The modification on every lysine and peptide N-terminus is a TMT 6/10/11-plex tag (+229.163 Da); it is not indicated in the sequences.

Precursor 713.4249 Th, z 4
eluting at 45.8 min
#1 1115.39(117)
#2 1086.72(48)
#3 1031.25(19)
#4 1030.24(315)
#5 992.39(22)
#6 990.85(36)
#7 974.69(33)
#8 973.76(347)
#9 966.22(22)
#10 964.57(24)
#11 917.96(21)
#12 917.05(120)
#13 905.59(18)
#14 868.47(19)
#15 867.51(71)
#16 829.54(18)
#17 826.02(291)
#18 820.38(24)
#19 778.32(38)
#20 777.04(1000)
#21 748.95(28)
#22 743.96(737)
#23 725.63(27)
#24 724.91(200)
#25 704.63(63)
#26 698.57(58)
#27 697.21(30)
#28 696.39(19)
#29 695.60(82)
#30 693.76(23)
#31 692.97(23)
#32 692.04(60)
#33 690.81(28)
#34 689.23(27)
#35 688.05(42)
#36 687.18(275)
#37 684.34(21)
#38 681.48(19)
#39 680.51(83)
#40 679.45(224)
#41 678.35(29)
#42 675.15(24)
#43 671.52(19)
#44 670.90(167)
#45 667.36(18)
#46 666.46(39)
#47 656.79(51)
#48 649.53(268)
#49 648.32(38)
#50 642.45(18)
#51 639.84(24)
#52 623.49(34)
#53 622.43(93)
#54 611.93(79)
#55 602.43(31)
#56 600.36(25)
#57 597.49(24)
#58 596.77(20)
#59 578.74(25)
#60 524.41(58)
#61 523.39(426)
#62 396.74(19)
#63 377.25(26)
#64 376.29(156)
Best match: QVQEFLKDGDDVIIIGVFK (prob. 99%)
Modified residues: only the fixed ones
Elemental formula: C124[13C]12H219N26[15N]3O36
Error: +6.8 ppm
Share of listed intensity explained: 33%
From protein: Protein disulfide-isomerase A4 (PDIA4, P13667)
Organism: Homo sapiens
Annotation:
376.29 → y1
523.39 → y2
622.43 → y3
679.45 → y4
867.51 → b11²⁺
917.05 → b12²⁺
973.76 → b13²⁺
1030.24 → b14²⁺
1086.72 → b15²⁺
1115.39 → b16²⁺
377.25 → y1 13C
524.41 → y2 13C
623.49 → y3 13C
680.51 → y4 13C

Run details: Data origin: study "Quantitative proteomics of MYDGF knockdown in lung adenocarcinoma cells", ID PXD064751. Sample source (organism): Homo sapiens. The study examines which biological processes MYDGF regulates in lung cells, following its identification as a candidate regulator in EGFR wild-type lung adenocarcinoma. Cells from a normal lung fibroblast line, an EGFR wild-type and an EGFR-mutant adenocarcinoma line were treated with control or MYDGF siRNA and compared by TMT 6-plex proteomics. All six runs are strong cation exchange fractions of one pooled TMT mix. Protease: trypsin. Recorded with CID fragmentation (instrument: Orbitrap Fusion Lumos). MS2 resolution: low (0.5 m/z tolerance).